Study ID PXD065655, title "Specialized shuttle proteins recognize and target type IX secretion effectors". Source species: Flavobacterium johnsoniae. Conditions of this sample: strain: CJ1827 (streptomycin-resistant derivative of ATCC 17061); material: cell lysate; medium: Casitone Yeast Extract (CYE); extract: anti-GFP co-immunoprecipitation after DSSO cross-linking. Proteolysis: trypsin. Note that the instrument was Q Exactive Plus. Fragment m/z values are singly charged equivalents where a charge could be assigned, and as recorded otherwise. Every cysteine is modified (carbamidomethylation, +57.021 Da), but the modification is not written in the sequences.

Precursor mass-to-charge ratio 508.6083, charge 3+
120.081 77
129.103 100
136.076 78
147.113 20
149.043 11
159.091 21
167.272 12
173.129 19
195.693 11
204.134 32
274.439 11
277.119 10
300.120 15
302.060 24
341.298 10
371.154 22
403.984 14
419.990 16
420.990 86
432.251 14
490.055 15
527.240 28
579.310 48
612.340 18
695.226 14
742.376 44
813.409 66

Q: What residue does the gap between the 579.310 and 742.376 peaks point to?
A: That is a gap of 163.066, so it matches tyrosine (Y) (residue mass 163.063).

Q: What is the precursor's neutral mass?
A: It is 1522.803 Da, since (m/z − 1.00728) × 3 gives that value.

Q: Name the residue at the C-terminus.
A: Lysine, K.

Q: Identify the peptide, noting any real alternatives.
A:
1. LKPSDAVAYFEVGK | almost certain

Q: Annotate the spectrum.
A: 120.08 = Imm-F, 129.10 = y1-H2O, 136.08 = Imm-Y, 147.11 = y1, 204.13 = y2, 277.12 = int(FE), 300.12 = int(PSD), 371.15 = int(PSDA), 432.25 = y4, 579.31 = y5, 612.34 = b6, 742.38 = y6, 813.41 = y7

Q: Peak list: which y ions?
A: y1, y2, y4, y5, y6 and y7.

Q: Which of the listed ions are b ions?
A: b6.

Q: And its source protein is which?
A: Tetratricopeptide repeat-containing protein (SAMN05444388_101881, A0A1M6PWM6), residues 65 to 78 (not unique: other genes encoding it, 1).

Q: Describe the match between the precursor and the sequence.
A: Expected m/z 508.6083; deviation 0.0 ppm.